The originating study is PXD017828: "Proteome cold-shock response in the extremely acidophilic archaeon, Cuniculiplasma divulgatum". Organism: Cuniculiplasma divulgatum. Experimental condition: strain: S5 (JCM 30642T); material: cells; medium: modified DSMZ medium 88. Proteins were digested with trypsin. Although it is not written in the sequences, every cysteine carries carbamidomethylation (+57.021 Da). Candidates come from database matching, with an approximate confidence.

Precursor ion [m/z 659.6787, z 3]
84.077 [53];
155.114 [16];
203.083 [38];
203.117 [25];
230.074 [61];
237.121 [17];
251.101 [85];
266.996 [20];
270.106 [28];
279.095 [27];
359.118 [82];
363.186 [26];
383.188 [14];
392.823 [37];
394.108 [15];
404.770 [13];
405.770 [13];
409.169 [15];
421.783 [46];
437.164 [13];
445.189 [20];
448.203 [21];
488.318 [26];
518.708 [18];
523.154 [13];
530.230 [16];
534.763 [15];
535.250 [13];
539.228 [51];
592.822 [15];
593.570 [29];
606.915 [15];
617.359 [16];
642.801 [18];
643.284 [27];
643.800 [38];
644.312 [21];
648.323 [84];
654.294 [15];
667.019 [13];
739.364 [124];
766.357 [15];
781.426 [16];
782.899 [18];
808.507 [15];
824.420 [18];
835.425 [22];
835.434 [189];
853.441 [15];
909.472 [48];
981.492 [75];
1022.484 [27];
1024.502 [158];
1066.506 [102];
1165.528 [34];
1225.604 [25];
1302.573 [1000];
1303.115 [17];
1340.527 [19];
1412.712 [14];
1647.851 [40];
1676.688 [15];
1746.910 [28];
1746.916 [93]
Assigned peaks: y15+ = 1647.851, y15++ = 824.420, y16+ = 1746.916, y9-NH3+ = 981.492, a2+ = 203.117
Candidate peptides:
1. VMVTNSLHPDSVISNHVK | tentative, 60%